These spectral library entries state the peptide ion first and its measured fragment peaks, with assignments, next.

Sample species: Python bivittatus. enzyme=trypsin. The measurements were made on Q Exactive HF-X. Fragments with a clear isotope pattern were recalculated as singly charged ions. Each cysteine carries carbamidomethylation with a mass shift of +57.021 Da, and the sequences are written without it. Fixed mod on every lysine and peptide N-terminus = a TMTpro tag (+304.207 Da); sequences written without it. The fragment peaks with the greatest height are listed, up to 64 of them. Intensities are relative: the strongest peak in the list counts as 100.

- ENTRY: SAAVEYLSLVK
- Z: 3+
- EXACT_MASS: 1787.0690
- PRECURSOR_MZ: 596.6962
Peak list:
110.072   8;
119.049   2;
120.081   3;
136.076   67 imm. Y;
159.092   1;
173.128   4 int LS-CO;
175.119   1;
183.113   3 int LS-H2O;
185.165   1;
201.123   5 int LS;
209.787   3;
229.119   2 int VE;
230.170   5;
232.177   1;
233.180   3;
247.108   1;
249.160   2 int YL-CO;
265.118   2 int EY-CO;
277.155   1 int YL;
293.113   1 int EY;
305.214   5 tag ion;
317.198   5;
323.225   3;
346.176   12 int YLS-H2O;
364.187   1 int YLS;
388.288   2;
392.246   2 b1;
416.156   3;
450.317   1;
451.320   48 y1;
457.207   2;
461.305   1;
463.283   4 b2;
508.341   3;
529.241   2;
534.321   28 b3;
542.292   1;
549.384   1;
550.388   45 y2;
563.309   1;
605.395   2 a4;
613.293   2;
633.389   31 b4;
663.472   8 y3;
676.310   1;
714.340   2;
734.440   2 a5;
742.334   1;
750.504   17 y4;
761.428   3;
762.431   100 b5;
839.371   2;
863.589   1 y5;
897.501   3 a6;
925.495   29 b6;
967.430   1;
1038.575   1 b7;
1107.600   12 b8-H2O;
1125.607   1 b8
END
Confidence: 99%

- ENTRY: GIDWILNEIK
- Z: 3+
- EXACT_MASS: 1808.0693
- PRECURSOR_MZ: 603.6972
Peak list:
159.092   26 imm. W;
183.113   2;
185.056   2;
187.087   4;
197.128   2;
199.072   1;
199.180   1 int IL-CO;
211.108   2;
216.098   4 int NE-CO;
226.082   6 int NE-H2O;
227.175   1 int IL;
228.134   8 int LN;
230.170   5;
233.180   2;
244.093   10 int NE;
284.103   3;
302.113   2 int DW;
305.214   6 tag ion;
312.155   3;
340.150   3;
357.177   7 int LNE;
362.236   5 b1;
386.238   1;
388.288   3;
388.717   2;
389.218   2;
407.229   2;
425.239   4;
445.259   1;
445.760   1;
447.325   2 a2;
450.317   1;
451.320   74 y1;
461.305   1;
475.320   10 b2;
490.339   1;
491.341   4;
564.404   40 y2;
574.390   1;
590.347   82 b3;
647.368   3;
659.368   3 y8-NH3^2;
675.436   4 y3-H2O;
693.447   12 y3;
703.430   2;
733.455   1;
748.431   18 a4;
758.415   5 b4-H2O;
760.453   9;
776.426   100 b4;
790.462   5 y4-NH3;
807.490   19 y4;
818.458   2;
843.505   1;
861.515   3 a5;
862.518   4;
889.510   18 b5;
890.513   24;
903.547   5 y5-NH3;
920.574   6 y5;
1002.594   7 b6;
1245.680   4 b8
END
Confidence: 99%